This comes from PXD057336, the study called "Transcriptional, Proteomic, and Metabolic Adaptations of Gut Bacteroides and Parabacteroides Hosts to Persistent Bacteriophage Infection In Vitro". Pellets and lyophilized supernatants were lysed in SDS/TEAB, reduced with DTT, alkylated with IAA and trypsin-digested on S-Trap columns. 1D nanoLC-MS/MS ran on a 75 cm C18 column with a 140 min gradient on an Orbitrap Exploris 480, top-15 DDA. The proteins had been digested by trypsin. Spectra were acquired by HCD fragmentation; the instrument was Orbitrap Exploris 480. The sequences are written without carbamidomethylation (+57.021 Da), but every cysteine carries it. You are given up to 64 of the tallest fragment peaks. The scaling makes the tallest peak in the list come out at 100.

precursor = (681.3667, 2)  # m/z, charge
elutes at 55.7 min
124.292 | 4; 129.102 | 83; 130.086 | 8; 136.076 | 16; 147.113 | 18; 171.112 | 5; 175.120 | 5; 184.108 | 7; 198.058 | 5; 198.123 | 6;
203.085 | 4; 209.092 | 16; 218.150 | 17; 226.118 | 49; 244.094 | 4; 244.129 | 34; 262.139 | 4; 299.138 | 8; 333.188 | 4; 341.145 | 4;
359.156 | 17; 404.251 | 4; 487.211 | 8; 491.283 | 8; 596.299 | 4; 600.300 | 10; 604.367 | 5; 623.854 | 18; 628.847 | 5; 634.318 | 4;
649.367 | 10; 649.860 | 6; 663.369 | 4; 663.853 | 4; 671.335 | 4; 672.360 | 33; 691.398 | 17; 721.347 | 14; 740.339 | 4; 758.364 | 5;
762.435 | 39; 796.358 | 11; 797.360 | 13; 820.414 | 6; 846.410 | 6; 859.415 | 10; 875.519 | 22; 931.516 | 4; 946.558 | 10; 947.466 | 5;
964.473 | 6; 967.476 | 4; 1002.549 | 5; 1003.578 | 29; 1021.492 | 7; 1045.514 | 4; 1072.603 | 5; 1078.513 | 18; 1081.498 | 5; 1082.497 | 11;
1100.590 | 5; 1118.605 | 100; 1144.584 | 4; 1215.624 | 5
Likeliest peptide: DKN[+0.9840]GAIASLSSVAK
Confidence: confident
Monoisotopic mass: 1360.7198 Da
Precursor mass error: -0.7 ppm
Explained intensity: 69%
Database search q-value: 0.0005
Identified fragments:
* 129.10 = y1-H2O
* 130.09 = y1-NH3
* 147.11 = y1
* 171.11 = int VA
* 218.15 = y2
* 226.12 = b2-H2O
* 244.09 = int N[+0.9840]GA
* 244.13 = b2
* 341.15 = b3-H2O
* 359.16 = b3
* 404.25 = y4
* 487.21 = b5
* 491.28 = y5
* 600.30 = b6
* 604.37 = y6
* 623.85 = y13 2+
* 671.34 = b7
* 672.36 = precursor-H2O 2+
* 691.40 = y7
* 758.36 = b8
* 762.44 = y8
* 875.52 = y9
* 946.56 = y10
* 1003.58 = y11
* 1045.51 = b11
* 1100.59 = y12-H2O
* 1118.61 = y12
* 1144.58 = b12
* 1215.62 = b13